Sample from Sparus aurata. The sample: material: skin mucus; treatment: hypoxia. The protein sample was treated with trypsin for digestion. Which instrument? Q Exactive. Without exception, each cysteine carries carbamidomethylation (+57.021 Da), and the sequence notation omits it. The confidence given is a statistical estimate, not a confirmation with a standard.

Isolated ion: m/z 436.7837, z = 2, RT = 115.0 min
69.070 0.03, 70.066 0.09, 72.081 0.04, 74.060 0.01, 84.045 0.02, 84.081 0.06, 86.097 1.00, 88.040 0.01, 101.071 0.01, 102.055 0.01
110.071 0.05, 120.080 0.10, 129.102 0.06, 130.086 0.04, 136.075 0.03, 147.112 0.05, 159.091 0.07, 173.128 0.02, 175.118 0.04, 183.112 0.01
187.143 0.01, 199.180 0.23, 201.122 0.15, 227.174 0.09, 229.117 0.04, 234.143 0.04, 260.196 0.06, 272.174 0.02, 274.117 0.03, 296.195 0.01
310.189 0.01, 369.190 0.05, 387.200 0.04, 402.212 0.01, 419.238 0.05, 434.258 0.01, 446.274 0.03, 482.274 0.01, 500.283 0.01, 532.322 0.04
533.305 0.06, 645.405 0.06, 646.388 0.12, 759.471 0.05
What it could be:
1) ILISWLK 0.99
Monoisotopic mass: 871.5531 Da
Precursor mass error: -0.3 ppm
Matched intensity: 75%
Order not fixed by the main ion series: none
Peak annotations: 86.097 -> immonium L/I; 199.180 -> a2; 201.122 -> int(IS); 646.388 -> y5; 227.174 -> b2; 159.091 -> immonium W; 129.102 -> y1-H2O; 533.305 -> y4; 260.196 -> y2; 84.081 -> immonium K-NH3; 369.190 -> int(ISW-H2O); 759.471 -> y6; 147.112 -> y1; 387.200 -> int(ISW); 130.086 -> y1-NH3; 274.117 -> int(SW); 446.274 -> y3; 173.128 -> int(IS-CO); 500.283 -> int(LISW); 183.112 -> int(IS-H2O)